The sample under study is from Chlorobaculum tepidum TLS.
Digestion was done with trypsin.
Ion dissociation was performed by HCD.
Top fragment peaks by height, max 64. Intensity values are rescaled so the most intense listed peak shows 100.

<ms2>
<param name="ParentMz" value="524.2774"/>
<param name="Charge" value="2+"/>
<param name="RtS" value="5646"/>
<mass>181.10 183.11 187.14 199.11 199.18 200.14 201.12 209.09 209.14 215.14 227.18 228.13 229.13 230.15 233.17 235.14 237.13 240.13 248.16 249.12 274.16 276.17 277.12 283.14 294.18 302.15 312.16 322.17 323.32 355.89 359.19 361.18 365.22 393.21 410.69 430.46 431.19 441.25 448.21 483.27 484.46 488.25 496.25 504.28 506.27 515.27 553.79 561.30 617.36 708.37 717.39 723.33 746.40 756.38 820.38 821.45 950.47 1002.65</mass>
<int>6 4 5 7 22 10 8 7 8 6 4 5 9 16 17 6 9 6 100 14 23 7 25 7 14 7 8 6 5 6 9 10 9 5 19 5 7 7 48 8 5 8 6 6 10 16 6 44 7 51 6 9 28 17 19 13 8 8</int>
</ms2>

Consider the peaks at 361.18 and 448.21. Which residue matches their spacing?
The peaks are 87.03 apart, matching serine (S) with residue mass 87.03.

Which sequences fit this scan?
{"EPIFLSGER": 0.99}

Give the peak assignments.
a2 199.11 | b2-H2O 209.09 | b3-H2O 322.17 | y3 361.18 | y4-NH3 431.19 | y4 448.21 | parent-H2O(2+) 515.27 | y5 561.30 | y6 708.37 | y7 821.45

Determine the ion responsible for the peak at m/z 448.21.
At m/z 448.21 the ion is y4, which denotes the last 4 residues (SGER), charge 1+.